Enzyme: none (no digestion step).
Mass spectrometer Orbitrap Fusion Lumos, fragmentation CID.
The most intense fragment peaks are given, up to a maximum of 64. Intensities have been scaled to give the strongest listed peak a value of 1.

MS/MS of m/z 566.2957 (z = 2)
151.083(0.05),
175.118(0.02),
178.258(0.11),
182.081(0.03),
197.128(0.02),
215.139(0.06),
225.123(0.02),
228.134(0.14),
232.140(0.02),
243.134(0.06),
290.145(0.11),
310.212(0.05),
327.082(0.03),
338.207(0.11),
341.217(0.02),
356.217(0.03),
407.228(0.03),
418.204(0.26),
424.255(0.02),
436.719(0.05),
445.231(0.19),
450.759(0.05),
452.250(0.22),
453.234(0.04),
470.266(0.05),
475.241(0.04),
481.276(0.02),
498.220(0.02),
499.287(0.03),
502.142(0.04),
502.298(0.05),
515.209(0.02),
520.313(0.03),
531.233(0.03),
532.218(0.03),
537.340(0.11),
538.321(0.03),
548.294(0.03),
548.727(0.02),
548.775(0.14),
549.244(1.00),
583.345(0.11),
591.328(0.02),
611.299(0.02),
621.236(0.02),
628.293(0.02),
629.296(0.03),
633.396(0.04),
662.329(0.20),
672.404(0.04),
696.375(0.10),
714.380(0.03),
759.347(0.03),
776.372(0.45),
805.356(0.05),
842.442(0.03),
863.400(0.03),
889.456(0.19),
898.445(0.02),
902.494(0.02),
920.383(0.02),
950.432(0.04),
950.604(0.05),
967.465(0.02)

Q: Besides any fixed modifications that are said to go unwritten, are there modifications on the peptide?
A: Negative.

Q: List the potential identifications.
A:
#1 EIINIMQDR [0.99]

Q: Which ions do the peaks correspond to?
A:
175.118 → y1+
215.139 → a2+
225.123 → b2-H2O+
228.134 → internal-IN
243.134 → b2+
290.145 → y2+
338.207 → b3-H2O+
341.217 → internal-IIN
356.217 → b3+
418.204 → y3+
436.719 → y7-NH3++
445.231 → y7++
452.250 → b4-H2O+
453.234 → b4-NH3+
531.233 → y4-H2O+
532.218 → y4-NH3+
549.244 → y4+
583.345 → b5+
662.329 → y5+
696.375 → b6-H2O+
714.380 → b6+
759.347 → y6-NH3+
776.372 → y6+
842.442 → b7+
889.456 → y7+

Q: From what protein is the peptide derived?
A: NADH dehydrogenase [ubiquinone] 1 beta subcomplex subunit 10 (NDUFB10, O96000), residues 95 to 103.

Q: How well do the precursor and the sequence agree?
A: +1.3 ppm, based on a calculated m/z of 566.2950.

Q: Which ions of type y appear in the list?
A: y1, y2, y3, y4, y5, y6 and y7.

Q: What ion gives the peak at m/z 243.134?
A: Ion b2+ is the peak at m/z 243.134: the first 2 residues (EI), charge 1+.